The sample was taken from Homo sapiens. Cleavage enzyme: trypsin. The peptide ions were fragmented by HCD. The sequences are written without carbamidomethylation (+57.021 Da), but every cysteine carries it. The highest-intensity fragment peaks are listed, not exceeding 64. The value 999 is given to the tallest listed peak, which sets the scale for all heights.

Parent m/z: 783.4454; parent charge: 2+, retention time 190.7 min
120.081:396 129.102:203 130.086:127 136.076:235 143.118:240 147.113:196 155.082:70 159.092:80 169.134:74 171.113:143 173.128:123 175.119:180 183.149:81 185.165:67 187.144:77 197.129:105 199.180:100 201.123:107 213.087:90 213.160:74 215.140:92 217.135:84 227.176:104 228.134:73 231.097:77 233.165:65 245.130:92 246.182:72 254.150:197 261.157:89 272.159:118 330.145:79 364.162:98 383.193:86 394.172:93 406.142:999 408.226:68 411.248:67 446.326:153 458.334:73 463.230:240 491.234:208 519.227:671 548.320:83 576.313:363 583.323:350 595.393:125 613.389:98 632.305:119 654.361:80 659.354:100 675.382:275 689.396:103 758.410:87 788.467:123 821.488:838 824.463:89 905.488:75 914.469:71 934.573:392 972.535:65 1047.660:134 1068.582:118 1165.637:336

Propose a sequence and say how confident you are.
(pyro)-QYMLLLPEHVLVK (90%)

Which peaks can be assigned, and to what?
129.102 [y1-H2O], 130.086 [y1-NH3], 136.076 [immonium Y], 147.113 [y1], 246.182 [y2], 364.162 [internal PEH], 406.142 [b3], 411.248 [y7^2], 458.334 [y4], 463.230 [internal PEHV], 491.234 [a4], 519.227 [b4], 576.313 [internal PEHVL], 595.393 [y5], 632.305 [b5], 675.382 [internal PEHVLV], 821.488 [y7], 934.573 [y8], 1047.660 [y9]

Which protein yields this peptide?
F-box only protein 46 (FBXO46, Q6PJ61), residues 471 to 483.

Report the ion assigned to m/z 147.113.
What appears at m/z 147.113 is y1, namely the last residue (K), charge 1+.

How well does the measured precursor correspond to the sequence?
With a calculated m/z of 783.4416, the error comes to +4.8 ppm.

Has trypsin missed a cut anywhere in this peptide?
Zero missed sites.